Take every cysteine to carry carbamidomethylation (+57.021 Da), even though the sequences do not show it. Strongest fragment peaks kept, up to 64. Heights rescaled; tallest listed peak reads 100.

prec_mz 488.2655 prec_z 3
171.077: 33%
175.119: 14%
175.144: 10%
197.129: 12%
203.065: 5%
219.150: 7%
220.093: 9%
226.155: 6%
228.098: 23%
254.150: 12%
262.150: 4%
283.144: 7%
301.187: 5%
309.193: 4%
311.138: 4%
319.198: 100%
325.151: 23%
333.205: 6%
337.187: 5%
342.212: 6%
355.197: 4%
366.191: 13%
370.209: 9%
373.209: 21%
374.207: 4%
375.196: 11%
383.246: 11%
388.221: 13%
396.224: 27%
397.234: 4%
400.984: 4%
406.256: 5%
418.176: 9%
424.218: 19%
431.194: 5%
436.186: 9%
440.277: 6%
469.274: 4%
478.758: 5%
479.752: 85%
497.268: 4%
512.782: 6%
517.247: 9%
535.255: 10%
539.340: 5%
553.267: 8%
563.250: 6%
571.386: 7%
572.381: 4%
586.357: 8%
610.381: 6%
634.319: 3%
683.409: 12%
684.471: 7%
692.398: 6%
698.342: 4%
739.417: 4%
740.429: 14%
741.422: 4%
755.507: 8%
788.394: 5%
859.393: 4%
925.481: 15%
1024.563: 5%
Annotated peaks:
  175.119 y1 +R
  440.277 y3 +HK
  539.340 y4 +V
  610.381 y5 +A
  739.417 y6 +E
  370.209 y6 2+
  925.481 y8 +GE
  1024.563 y9 +V
  512.782 y9 2+
Sequence: KYFVGEEAVHKR (fairly confident)
Mods: none
Bonds covered: 7 of 11
From protein: Actin-related protein T2 (ACTRT2, M3Z8W5)
Location: 55-66
Measured neutral mass: 1461.775 Da

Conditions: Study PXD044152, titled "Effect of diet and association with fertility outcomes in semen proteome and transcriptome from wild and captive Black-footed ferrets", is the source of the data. Organism: Mustela nigripes. Experimental condition: material: semen (pooled by diet group); method: C18 nanoLC 60 min, Orbitrap Exploris 480, data-dependent acquisition. Protease: trypsin.